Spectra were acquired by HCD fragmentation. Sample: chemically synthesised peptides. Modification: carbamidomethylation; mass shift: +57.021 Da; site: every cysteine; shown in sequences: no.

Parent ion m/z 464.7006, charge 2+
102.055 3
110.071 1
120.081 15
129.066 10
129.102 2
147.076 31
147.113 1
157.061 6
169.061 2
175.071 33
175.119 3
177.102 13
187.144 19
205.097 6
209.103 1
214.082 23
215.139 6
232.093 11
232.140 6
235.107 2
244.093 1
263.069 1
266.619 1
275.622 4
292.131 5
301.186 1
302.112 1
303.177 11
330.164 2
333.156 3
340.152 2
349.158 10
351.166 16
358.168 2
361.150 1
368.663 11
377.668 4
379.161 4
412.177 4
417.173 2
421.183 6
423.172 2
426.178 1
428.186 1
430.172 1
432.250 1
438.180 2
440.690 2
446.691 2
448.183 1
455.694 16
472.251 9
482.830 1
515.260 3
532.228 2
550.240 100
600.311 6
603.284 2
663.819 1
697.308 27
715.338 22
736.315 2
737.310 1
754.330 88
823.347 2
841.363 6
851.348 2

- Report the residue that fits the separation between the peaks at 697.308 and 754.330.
  The residue matching the gap of 57.022 is glycine (G), residue mass 57.021.

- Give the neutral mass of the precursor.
  It is 927.387 Da, since (m/z − 1.00728) × 2 gives that value.

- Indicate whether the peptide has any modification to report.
  No modification to report.

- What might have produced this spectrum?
  * SSGFSCAGR | firm

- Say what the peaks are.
  - 550.240: y(5)
- 754.330: y(7)
- 175.071: b(2)
- 147.076: a(2)
- 697.308: y(6)
- 214.082: b(3)-H2O
- 351.166: a(4)
- 455.694: p-H2O 2+
- 120.081: imm(F)
- 177.102: internal GF-CO
- 232.093: b(3)
- 368.663: y(7)-H2O 2+
- 303.177: y(3)
- 349.158: y(6) 2+
- 129.066: internal AG
- 157.061: b(2)-H2O
- 421.183: y(8) 2+
- 232.140: y(2)
- 205.097: internal GF
- 841.363: y(8)
- 292.131: internal SGF
- 412.177: y(8)-H2O 2+
- 379.161: b(4)
- 377.668: y(7) 2+
- 275.622: y(5) 2+
- 175.119: y(1)
- 823.347: y(8)-H2O
- 340.152: y(6)-H2O 2+
- 736.315: y(7)-H2O
- 532.228: y(5)-H2O
- 235.107: internal FS
- 266.619: y(5)-H2O 2+
- 361.150: b(4)-H2O
- 737.310: y(7)-NH3
- 448.183: b(5)-H2O

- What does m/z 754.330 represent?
  At m/z 754.330 the ion is y(7), which denotes the last 7 residues (GFSCAGR), charge 1+.

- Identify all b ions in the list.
  b2, b3 and b4.

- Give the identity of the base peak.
  m/z 550.240 represents y(5), namely the last 5 residues (SCAGR), charge 1+.

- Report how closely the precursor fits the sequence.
  With a calculated m/z of 464.7007, the error comes to -0.2 ppm.